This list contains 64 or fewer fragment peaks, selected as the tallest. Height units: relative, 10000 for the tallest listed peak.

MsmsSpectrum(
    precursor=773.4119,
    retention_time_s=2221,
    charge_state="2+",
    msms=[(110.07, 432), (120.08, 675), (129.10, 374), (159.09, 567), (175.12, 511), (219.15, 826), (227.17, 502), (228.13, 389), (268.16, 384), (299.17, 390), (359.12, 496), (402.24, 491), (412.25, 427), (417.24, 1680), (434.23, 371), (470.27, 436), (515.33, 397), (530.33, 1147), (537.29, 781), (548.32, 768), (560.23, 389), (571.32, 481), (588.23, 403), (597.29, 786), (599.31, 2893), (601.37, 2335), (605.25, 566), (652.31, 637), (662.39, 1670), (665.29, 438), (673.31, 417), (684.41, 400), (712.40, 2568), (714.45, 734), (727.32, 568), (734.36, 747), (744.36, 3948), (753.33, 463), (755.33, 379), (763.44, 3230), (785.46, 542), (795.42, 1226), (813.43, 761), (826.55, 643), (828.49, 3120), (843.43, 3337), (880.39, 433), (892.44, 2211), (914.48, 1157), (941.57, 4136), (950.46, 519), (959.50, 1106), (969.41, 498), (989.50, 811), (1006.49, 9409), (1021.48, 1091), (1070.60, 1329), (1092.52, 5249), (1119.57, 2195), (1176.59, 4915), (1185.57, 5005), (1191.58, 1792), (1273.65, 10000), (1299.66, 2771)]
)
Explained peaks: y4+ at 417.24, y5+ at 530.33, y6+ at 601.37, y7+ at 714.45, y8+ at 828.49, y9+ at 941.57, b5+ at 605.25, y1-H2O+ at 129.10, b5-NH3+ at 588.23, a2+ at 219.15, imm(F) at 120.08
Assignment: VFDNEINIAIAQAK - 0.90
Modified residues: none | Formula: C69H112N18O22 | Theoretical neutral mass: 1544.8199 Da | Mass error: -6.9 ppm | Intensity explained: 16% | Source protein: leucine--tRNA ligase (PPAR00522_LOCUS6220, A0A7S0UUZ6) | Residues the ladder does not order: V1-E5, A11-K14

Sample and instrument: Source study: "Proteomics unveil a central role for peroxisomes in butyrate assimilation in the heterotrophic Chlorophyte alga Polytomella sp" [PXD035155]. The sample derives from Polytomella sp. SAG 198.80. Experimental condition: strain: SAG 198.80; material: cells; medium: HAP medium with acetate (1 gC/L); time: exponential growth phase. Digestion of the proteins employed trypsin. MS/MS acquired on Q Exactive HF.